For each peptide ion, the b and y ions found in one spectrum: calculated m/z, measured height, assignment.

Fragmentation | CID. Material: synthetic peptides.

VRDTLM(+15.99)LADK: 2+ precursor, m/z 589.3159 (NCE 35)
peak 1031.519 / 1.000 b9
peak 916.492 / 0.857 b8
peak 732.371 / 0.571 b6
peak 262.140 / 0.428 y2
peak 845.455 / 0.428 b7
peak 333.177 / 0.286 y3
peak 371.204 / 0.286 b3
peak 446.261 / 0.286 y4
peak 922.455 / 0.286 y8

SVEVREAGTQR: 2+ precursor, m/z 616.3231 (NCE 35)
peak 458.752 / 1.000 y8^2
peak 532.284 / 0.180 y5
peak 661.326 / 0.150 y6
peak 1057.527 / 0.110 b10
peak 700.362 / 0.090 b6
peak 461.247 / 0.080 y4
peak 571.320 / 0.080 b5
peak 771.400 / 0.050 b7
peak 929.469 / 0.040 b9
peak 316.150 / 0.030 b3
peak 523.273 / 0.030 y9^2
peak 572.807 / 0.030 y10^2
peak 828.421 / 0.030 b8
peak 187.108 / 0.020 b2
peak 404.225 / 0.020 y3
peak 409.217 / 0.020 y7^2
peak 465.238 / 0.020 b9^2
peak 175.119 / 0.010 y1
peak 286.164 / 0.010 b5^2
peak 303.178 / 0.010 y2
peak 386.203 / 0.010 b7^2

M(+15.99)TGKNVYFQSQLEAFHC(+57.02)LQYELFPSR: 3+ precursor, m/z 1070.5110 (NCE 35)
peak 1282.107 / 1.000 y20^2
peak 1388.663 / 0.810 y22^2
peak 1039.521 / 0.714 y8
peak 1200.576 / 0.571 y19^2
peak 1312.635 / 0.524 y10
peak 1449.694 / 0.381 y11
peak 725.351 / 0.357 y11^2
peak 911.462 / 0.357 y7
peak 1152.605 / 0.357 y9
peak 1331.642 / 0.333 y21^2
peak 359.204 / 0.262 y3
peak 619.356 / 0.262 y5
peak 748.399 / 0.262 y6
peak 506.272 / 0.238 y4
peak 949.449 / 0.238 b16^2
peak 1352.630 / 0.238 b22^2
peak 834.404 / 0.214 y13^2
peak 1029.464 / 0.190 b17^2
peak 810.381 / 0.167 b7
peak 955.467 / 0.167 y15^2
peak 957.450 / 0.167 b8
peak 647.318 / 0.143 b6
peak 1019.496 / 0.143 y16^2
peak 1452.711 / 0.143 y23^2
peak 1063.012 / 0.119 y17^2
peak 1596.763 / 0.119 y12
peak 1667.800 / 0.119 y13
peak 798.885 / 0.095 y12^2
peak 1127.042 / 0.095 y18^2
peak 1231.567 / 0.095 b20^2
peak 707.345 / 0.071 b12^2
peak 771.867 / 0.071 b13^2
peak 880.919 / 0.071 b15^2
peak 898.925 / 0.071 y14^2
peak 1085.508 / 0.071 b9
peak 1296.088 / 0.071 b21^2
peak 1413.683 / 0.071 b12
peak 1426.165 / 0.071 b23^2
peak 1542.726 / 0.071 b13
peak 434.207 / 0.048 b4
peak 456.235 / 0.048 y7^2
peak 543.258 / 0.048 b9^2
peak 548.250 / 0.048 b5
peak 656.821 / 0.048 y10^2
peak 807.385 / 0.048 b14^2
peak 1150.035 / 0.048 b19^2
peak 1172.541 / 0.048 b10
peak 1474.691 / 0.048 b24^2
peak 1481.221 / 0.048 y24^2
peak 1531.745 / 0.048 y25^2
peak 1613.763 / 0.048 b14
peak 1760.831 / 0.048 b15
peak 1796.842 / 0.048 y14
peak 586.774 / 0.024 b10^2
peak 650.803 / 0.024 b11^2
peak 1300.599 / 0.024 b11

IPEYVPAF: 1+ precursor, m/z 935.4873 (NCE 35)
peak 602.318 / 1.000 b5
peak 503.250 / 0.100 b4
peak 770.408 / 0.100 b7
peak 334.176 / 0.070 y3
peak 433.245 / 0.030 y4
peak 822.403 / 0.030 y7
peak 340.187 / 0.020 b3
peak 699.371 / 0.020 b6

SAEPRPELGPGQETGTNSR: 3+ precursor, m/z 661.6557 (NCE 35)
peak 848.424 / 1.000 y16^2
peak 635.311 / 0.570 y6
peak 610.307 / 0.520 b12^2
peak 523.747 / 0.510 y10^2
peak 674.828 / 0.470 b13^2
peak 725.352 / 0.460 b14^2
peak 534.263 / 0.390 y5
peak 764.353 / 0.380 y7
peak 937.474 / 0.380 b9
peak 880.452 / 0.260 b8
peak 288.119 / 0.250 b3
peak 552.257 / 0.230 y11^2
peak 608.799 / 0.230 y12^2
peak 912.945 / 0.220 y17^2
peak 546.278 / 0.120 b11^2
peak 721.847 / 0.120 y14^2
peak 892.412 / 0.120 y8
peak 477.242 / 0.090 y4
peak 541.273 / 0.090 b5
peak 469.241 / 0.080 b9^2
peak 753.863 / 0.080 b15^2
peak 767.368 / 0.070 b7
peak 804.387 / 0.070 b16^2
peak 1091.548 / 0.060 b11
peak 475.220 / 0.050 y9^2
peak 517.767 / 0.050 b10^2
peak 376.194 / 0.040 y3
peak 446.710 / 0.040 y8^2
peak 861.408 / 0.040 b17^2
peak 949.433 / 0.040 y9
peak 1219.607 / 0.040 b12
peak 262.151 / 0.030 y2
peak 904.924 / 0.030 b18^2
peak 1046.486 / 0.030 y10
peak 382.680 / 0.020 y7^2
peak 440.730 / 0.020 b8^2
peak 638.326 / 0.020 b6
peak 1103.508 / 0.020 y11
peak 799.898 / 0.010 y15^2

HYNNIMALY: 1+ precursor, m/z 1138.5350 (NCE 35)
peak 957.461 / 1.000 b8
peak 844.377 / 0.320 b7
peak 642.299 / 0.160 b5
peak 773.340 / 0.150 b6
peak 529.215 / 0.030 b4

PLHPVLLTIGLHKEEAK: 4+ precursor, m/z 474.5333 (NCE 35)
peak 676.401 / 1.000 y12^2
peak 516.980 / 0.579 b14^3
peak 456.251 / 0.474 y8^2
peak 619.859 / 0.421 y11^2
peak 563.317 / 0.368 y10^2
peak 559.994 / 0.316 b15^3
peak 272.666 / 0.211 b5^2
peak 329.208 / 0.211 b6^2
peak 348.203 / 0.211 b3
peak 512.793 / 0.211 y9^2
peak 544.324 / 0.211 b5
peak 657.408 / 0.211 b6
peak 218.150 / 0.158 y2
peak 600.024 / 0.158 y16^3
peak 375.880 / 0.105 y10^3
peak 385.750 / 0.105 b7^2
peak 413.575 / 0.105 y11^3
peak 427.740 / 0.105 y7^2
peak 436.274 / 0.105 b8^2
peak 604.330 / 0.105 y5
peak 431.268 / 0.053 b12^3
peak 445.256 / 0.053 b4
peak 451.270 / 0.053 y12^3
peak 646.398 / 0.053 b12^2
peak 770.492 / 0.053 b7

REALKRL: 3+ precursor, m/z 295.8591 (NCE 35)
peak 416.298 / 1.000 y3
peak 357.188 / 0.968 b3
peak 286.151 / 0.548 b2
peak 265.195 / 0.258 y4^2
peak 288.203 / 0.258 y2
peak 377.738 / 0.161 b6^2
peak 470.272 / 0.161 b4
peak 300.713 / 0.129 y5^2
peak 208.653 / 0.097 y3^2
peak 529.382 / 0.065 y4